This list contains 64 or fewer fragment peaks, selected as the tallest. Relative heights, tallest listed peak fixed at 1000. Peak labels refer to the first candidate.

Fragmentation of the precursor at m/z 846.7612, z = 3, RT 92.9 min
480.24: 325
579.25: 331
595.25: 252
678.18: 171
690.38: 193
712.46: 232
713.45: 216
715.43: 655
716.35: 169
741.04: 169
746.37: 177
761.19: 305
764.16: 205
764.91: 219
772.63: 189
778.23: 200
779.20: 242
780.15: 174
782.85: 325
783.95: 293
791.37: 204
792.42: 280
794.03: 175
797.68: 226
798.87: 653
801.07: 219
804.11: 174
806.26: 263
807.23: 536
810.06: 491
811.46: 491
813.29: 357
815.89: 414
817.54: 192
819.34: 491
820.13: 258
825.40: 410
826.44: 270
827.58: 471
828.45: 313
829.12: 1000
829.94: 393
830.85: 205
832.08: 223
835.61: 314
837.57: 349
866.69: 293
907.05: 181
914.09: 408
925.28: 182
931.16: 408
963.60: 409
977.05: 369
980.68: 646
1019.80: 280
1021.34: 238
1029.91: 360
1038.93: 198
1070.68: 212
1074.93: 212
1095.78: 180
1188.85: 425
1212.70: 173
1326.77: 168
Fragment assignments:
480.24: y4
579.25: y5
678.18: y6
807.23: y7
1326.77: y11
914.09: y16++
963.60: y17++
1070.68: y19++
712.46: b7
827.58: b8
1212.70: b12
810.06: b15++
866.69: b16++
931.16: b17++
980.68: b18++
1029.91: b19++
595.25: b6-H2O
801.07: b15-H2O++
828.45: b8 13C
Plausible peptides:
* EGVITIVDGNTLYNELEVVEGM[Oxidation]K - high, 90%
Elemental formula: C110H180N26O40S
Theoretical neutral mass: 2537.2571 Da
Matched intensity: 32%
Backbone bonds with an ion: 10 of 22
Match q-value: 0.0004
Precursor neutral mass: 2537.262 Da

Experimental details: Proteolytic enzyme: trypsin. Which fragmentation method? CID. The fragment scans are low resolution (about ±0.5 m/z).